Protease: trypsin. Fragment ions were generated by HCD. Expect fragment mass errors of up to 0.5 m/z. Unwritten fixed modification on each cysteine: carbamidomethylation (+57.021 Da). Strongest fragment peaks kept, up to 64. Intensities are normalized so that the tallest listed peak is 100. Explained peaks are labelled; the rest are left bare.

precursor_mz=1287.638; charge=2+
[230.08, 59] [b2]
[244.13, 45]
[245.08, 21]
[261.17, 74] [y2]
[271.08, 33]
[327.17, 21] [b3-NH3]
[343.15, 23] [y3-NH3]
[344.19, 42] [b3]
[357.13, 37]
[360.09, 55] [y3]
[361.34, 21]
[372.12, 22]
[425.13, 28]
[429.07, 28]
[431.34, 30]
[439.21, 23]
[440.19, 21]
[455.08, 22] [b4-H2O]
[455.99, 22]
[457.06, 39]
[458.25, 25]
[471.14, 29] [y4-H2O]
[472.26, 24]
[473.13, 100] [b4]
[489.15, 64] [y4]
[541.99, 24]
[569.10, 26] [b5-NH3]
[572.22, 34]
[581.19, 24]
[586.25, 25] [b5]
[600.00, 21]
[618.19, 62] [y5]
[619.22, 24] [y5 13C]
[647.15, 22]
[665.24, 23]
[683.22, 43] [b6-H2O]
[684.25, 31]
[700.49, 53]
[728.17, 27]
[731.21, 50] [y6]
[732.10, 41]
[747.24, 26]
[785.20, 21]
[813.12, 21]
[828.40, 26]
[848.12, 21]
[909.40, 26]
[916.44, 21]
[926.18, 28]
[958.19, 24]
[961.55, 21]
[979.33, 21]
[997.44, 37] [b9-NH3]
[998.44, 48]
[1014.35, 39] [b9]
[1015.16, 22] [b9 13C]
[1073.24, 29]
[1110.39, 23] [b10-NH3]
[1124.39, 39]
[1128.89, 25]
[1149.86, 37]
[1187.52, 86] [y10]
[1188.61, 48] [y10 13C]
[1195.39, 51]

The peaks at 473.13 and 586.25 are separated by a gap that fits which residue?
That is a gap of 113.12, so it matches leucine or isoleucine (L/I) (residue mass 113.08).

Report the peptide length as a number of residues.
Its length is 22 residues.

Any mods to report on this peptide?
The answer is no.

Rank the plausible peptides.
1. TQNEIDNQAIFINDNILEEVNK	0.99

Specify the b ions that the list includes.
b2, b3, b4, b5 and b9.

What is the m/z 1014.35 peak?
The ion observed at m/z 1014.35 is b9. It represents the first 9 residues (TQNEIDNQA), charge 1+.